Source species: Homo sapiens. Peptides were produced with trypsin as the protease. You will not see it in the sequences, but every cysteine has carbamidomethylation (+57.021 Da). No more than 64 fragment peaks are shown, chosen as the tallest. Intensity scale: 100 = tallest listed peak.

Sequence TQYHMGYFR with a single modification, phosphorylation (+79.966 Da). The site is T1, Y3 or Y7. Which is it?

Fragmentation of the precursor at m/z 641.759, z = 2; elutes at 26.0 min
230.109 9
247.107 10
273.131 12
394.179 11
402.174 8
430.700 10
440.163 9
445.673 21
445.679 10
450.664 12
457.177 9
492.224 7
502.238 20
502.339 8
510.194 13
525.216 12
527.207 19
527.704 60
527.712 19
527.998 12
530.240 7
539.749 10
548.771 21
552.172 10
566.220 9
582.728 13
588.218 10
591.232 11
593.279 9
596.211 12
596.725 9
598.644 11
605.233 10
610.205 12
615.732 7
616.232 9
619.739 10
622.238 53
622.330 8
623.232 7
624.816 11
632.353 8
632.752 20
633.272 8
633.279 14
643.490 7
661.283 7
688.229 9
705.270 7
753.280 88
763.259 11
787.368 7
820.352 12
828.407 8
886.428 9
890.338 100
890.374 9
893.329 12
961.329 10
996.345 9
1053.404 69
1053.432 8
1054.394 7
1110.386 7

The peptide is TQYHMGY[Phospho]FR; the site is Y7. The ions y4 at 622.238, y5 at 753.280 and y6 at 890.338 fit Y7 and not Y3. For y5 at 753.280, y6 at 890.338 and y7 at 1053.404, Y7 gives a match and placement on T1 gives none.

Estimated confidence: 99%
Peak identities:
622.238	y4
753.280	y5
890.338	y6
445.673	y6^2
1053.404	y7
527.207	y7^2
591.232	y8^2
530.240	b4
661.283	b5
961.329	b7
582.728	y8-NH3^2
502.238	a4
633.279	a5
632.752	parent-H2O^2
527.712	y7^2 isotope